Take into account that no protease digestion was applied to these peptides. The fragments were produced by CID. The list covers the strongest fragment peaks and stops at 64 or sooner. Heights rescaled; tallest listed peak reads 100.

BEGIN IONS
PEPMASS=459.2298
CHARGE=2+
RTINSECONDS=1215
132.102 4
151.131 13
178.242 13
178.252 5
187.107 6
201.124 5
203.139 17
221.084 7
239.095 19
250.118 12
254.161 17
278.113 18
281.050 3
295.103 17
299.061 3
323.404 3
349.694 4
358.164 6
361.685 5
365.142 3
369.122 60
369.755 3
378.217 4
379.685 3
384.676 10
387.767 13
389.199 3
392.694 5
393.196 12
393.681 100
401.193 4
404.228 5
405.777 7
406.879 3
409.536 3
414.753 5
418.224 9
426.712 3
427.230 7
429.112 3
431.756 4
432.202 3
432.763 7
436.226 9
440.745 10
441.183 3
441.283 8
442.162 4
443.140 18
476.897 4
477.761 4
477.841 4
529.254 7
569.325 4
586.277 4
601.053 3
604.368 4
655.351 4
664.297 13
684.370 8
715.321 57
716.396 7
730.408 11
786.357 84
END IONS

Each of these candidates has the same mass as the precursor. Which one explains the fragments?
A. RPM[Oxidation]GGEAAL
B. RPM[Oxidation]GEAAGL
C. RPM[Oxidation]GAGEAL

The peptide is RPM[Oxidation]GAGEAL (C). b and y ion matches: 9 for A, 6 for B and 12 for C.

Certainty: 90%
Not ruled out: RPSGGMEAL (confidence 5%)
Annotation, assuming the first: 132.102 [y1]; 203.139 [y2]; 254.161 [b2]; 358.164 [b7++]; 384.676 [b8-H2O++]; 389.199 [y4]; 393.681 [b8++]; 401.193 [b3]; 427.230 [parent-CH4SO++]; 529.254 [b5]; 586.277 [b6]; 664.297 [y7]; 715.321 [b7]; 786.357 [b8]